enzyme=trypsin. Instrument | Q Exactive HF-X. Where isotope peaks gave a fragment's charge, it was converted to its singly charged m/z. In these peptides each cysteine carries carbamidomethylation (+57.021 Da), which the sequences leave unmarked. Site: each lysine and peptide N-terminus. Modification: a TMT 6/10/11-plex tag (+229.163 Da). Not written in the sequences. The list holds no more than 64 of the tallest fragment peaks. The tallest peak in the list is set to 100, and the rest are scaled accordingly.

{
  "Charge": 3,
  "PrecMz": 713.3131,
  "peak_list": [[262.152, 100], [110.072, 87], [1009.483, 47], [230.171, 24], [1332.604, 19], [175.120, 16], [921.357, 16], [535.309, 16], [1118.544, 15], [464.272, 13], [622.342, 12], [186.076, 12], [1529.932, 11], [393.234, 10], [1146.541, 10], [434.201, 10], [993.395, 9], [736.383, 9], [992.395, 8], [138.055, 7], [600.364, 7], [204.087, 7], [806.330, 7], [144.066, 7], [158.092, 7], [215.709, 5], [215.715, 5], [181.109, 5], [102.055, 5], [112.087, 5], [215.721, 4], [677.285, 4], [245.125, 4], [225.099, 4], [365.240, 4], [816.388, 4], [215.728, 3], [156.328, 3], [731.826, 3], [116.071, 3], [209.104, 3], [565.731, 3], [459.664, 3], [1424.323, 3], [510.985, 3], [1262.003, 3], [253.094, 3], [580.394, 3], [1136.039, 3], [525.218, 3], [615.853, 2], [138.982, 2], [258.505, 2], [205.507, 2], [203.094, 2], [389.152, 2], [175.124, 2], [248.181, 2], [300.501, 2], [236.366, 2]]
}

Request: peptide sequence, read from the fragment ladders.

Precursor (3+) at m/z 713.3131: neutral mass 2136.917 Da.

Reading from the C-terminal end, the y series starts at water plus a proton (19.018):
y1 175.120: +156.102 = R
y2 262.152: +87.032 = S
y4 434.201: +172.049 = perhaps D + G (order unknown)
y6 677.285: +243.084 = perhaps D + Q, or E + N, or G + W (order unknown)
y7 806.330: +129.045 = E
y8 921.357: +115.027 = D
y9 992.395: +71.038 = A
Subtract the last y ion from the whole peptide (MH+): 1145.53 = a gap of unknown composition

b series read N-terminus first; origin at a proton (1.007):
b1 393.234: +392.227 = Y with the terminal +229.16
b2 464.272: +71.038 = A
b3 535.309: +71.037 = A
b4 622.342: +87.033 = S
b5 736.383: +114.041 = N
b? 1009.483: +273.100 = perhaps C(+57.02) + L/I, or S + W (order unknown)
b? 1146.541: +137.058 = H
b? 1332.604: +186.063 = perhaps W, or A + D, or E + G (order unknown)

These singly charged ions give only part of the sequence: YAASN(273.100 Da)HADE(243.084 Da)(172.049 Da)SR.

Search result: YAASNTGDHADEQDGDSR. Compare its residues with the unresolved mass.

Gap 273.100 -> TGD (273.096)
Gap 243.084 -> QD (243.086)
Gap 172.049 -> GD (172.048)
Total: 2136.915 Da calculated, 2136.917 Da from the precursor.

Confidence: 0.99
Fragment ions:
| m/z | ion |
|---|---|
| 175.120 | y1 |
| 262.152 | y2 |
| 434.201 | y4 |
| 677.285 | y6 |
| 806.330 | y7 |
| 921.357 | y8 |
| 992.395 | y9 |
| 393.234 | b1 |
| 464.272 | b2 |
| 535.309 | b3 |
| 622.342 | b4 |
| 736.383 | b5 |
| 1009.483 | b8 |
| 1146.541 | b9 |
| 1332.604 | b11 |
| 158.092 | y1-NH3 |
| 245.125 | y2-NH3 |
| 365.240 | a1 |
| 1118.544 | a9 |
| 181.109 | internal-HA-CO |
| 209.104 | internal-HA |
| 225.099 | internal-DH-CO |
| 253.094 | internal-DH |
| 102.055 | E immonium |
| 110.072 | H immonium |
| 112.087 | R-NH3 immonium |
| 230.171 | whole tag |
| 993.395 | y9 isotope |